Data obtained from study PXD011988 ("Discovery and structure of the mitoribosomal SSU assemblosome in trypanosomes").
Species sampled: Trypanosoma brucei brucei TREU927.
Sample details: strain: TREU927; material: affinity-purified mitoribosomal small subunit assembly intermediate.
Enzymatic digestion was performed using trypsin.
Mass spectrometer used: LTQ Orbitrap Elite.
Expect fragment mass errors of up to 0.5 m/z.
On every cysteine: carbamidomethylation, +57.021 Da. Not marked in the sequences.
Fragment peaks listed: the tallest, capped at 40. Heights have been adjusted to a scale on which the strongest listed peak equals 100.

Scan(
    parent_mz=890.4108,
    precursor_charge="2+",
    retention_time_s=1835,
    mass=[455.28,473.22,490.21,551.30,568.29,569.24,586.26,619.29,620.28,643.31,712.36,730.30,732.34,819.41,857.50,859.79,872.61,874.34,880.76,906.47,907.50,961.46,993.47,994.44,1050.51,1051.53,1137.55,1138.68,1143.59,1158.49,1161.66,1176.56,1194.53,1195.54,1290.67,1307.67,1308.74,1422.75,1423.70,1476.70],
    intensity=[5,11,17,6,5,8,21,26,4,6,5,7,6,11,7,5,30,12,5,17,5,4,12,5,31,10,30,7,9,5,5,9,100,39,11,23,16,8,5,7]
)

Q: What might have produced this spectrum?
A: ATNADIGSGSSSIEWER - 0.99

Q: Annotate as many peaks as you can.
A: 455.28: b_5-H2O | 473.22: b_5 | 490.21: y_3 | 568.29: b_6-H2O | 569.24: b_6-NH3 | 586.26: b_6 | 619.29: y_4 | 620.28: y_4 M+1 | 643.31: b_7 | 712.36: b_8-H2O | 730.30: b_8 | 732.34: y_5 | 819.41: y_6 | 857.50: b_10-NH3 | 874.34: b_10 | 906.47: y_7 | 907.50: y_7 M+1 | 961.46: b_11 | 993.47: y_8 | 994.44: y_8 M+1 | 1050.51: y_9 | 1051.53: y_9 M+1 | 1137.55: y_10 | 1138.68: y_10 M+1 | 1143.59: b_13-H2O | 1161.66: b_13 | 1176.56: y_11-H2O | 1194.53: y_11 | 1195.54: y_11 M+1 | 1290.67: b_14 | 1307.67: y_12 | 1308.74: y_12 M+1 | 1422.75: y_13 | 1423.70: y_13 M+1

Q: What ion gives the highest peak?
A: m/z 1194.53: y_11, the last 11 residues (GSGSSSIEWER), charge 1+.

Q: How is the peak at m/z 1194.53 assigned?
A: m/z 1194.53 represents y_11, namely the last 11 residues (GSGSSSIEWER), charge 1+.